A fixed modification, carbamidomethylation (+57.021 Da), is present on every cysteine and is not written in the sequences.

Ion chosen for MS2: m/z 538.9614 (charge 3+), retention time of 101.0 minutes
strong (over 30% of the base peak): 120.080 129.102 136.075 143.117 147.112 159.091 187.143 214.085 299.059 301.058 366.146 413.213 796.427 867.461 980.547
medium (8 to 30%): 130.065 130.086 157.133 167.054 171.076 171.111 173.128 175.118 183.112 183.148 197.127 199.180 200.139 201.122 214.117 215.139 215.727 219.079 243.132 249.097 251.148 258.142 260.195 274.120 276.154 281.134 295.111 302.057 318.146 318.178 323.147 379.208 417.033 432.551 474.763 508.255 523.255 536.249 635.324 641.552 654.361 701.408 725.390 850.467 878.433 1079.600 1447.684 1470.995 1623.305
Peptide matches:
1) VAFM[Oxidation]AVLAAALQHEK, 99%
Modifications: oxidation on M4
Calculated monoisotopic mass: 1613.8599 Da
Precursor error: +1.5 ppm
Intensity explained: 55%
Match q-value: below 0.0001
From protein: Uncharacterized protein (MEDL_47423, A0A8S3TU63)
Position in protein: 403-417
Observed mass: 1613.862 Da
Annotated peaks:
imm(F): 120.080
y1-H2O: 129.102
y2-NH3 2+: 130.065
y1-NH3: 130.086
a2: 143.117
y1: 147.112
b2: 171.111
internal-AAA: 214.117
internal-M[Oxidation]A: 219.079
y2-H2O: 258.142
y2: 276.154
internal-FM[Oxidation]: 295.111
internal-M[Oxidation]AV: 318.146
b3: 318.178
internal-AFM[Oxidation]: 366.146
internal-LQH: 379.208
y3: 413.213
a5: 508.255
y4-H2O: 523.255
b5: 536.249
b6: 635.324
y5: 654.361
y6: 725.390
y7: 796.427
y8: 867.461
y9: 980.547
y10: 1079.600

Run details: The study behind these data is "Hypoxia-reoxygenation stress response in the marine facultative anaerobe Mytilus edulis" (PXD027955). organism=Mytilus edulis. The sample: material: digestive gland mitochondria; extract: phosphoprotein enrichment; treatment: normoxic control. Proteolytic enzyme: trypsin. Instrument of acquisition: Q Exactive.